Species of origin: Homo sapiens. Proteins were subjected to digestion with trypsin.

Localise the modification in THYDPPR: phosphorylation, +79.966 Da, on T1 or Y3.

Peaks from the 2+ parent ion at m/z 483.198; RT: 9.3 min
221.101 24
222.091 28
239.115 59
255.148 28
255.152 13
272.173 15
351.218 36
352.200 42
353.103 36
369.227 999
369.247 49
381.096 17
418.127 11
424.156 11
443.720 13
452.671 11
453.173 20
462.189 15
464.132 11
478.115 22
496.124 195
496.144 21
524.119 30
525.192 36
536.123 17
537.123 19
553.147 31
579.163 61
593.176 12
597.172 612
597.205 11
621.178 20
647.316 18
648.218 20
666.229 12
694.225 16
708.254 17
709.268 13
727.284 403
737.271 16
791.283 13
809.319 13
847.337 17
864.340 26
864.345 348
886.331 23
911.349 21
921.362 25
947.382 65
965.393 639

Y3 is the modified position, so the peptide reads THY[Phospho]DPPR. Y3, not T1, is consistent with b2 at 239.115, y5 at 727.284 and y6 at 864.340.

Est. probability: 99%
Fragment annotation:
  369.227 y3
  965.393 precursor
  597.172 b4
  727.284 y5
  496.124 internal HY[Phospho]D
  579.163 b4-H2O
  239.115 b2
  352.200 y3-NH3
  351.218 y3-H2O
  353.103 internal HY[Phospho]-CO
  255.148 y2-NH3
  864.340 y6
  221.101 b2-H2O
  381.096 internal HY[Phospho]
  694.225 b5
  272.173 y2
  791.283 b6
  709.268 y5-H2O
  666.229 a5
  593.176 internal HY[Phospho]DP
  464.132 b3-H2O